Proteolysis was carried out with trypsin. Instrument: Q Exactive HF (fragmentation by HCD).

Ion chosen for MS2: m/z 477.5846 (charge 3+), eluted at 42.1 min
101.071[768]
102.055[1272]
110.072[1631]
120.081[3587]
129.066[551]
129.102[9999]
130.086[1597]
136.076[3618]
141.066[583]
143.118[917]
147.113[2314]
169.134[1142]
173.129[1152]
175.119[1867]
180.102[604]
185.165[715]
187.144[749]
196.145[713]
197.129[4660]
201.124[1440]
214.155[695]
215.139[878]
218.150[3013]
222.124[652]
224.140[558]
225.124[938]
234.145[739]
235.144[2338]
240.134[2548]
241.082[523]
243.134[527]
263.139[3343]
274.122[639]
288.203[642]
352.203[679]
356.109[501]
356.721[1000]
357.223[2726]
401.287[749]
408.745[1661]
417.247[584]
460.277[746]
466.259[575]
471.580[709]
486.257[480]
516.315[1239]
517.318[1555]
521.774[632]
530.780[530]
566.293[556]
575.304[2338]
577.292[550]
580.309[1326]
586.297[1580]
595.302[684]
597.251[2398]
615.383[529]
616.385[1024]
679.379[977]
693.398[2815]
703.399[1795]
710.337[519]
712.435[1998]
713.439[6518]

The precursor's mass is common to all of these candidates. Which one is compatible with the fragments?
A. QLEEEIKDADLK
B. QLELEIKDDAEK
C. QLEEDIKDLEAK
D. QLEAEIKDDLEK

QLEEDIKDLEAK, option C.

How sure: almost certain
Fragment ions: 147.113 -> y(1) +K | 218.150 -> y(2) +A | 460.277 -> y(4) +LE | 575.304 -> y(5) +D | 703.399 -> y(6) +K | 352.203 -> y(6)++ | 408.745 -> y(7)++ +I | 466.259 -> y(8)++ +D | 530.780 -> y(9)++ +E | 595.302 -> y(10)++ +E | 129.102 -> y(1)-H2O | 130.086 -> y(1)-NH3 | 201.124 -> y(2)-NH3 | 521.774 -> y(9)-H2O++ | 586.297 -> y(10)-H2O++ | 224.140 -> b(2)-H2O | 225.124 -> b(2)-NH3 | 597.251 -> b(5)-H2O | 710.337 -> b(6)-H2O | 101.071 -> a(1) | 214.155 -> a(2) | 471.580 -> prec-H2O+++ | 486.257 -> internal-EDIK | 102.055 -> imm(E)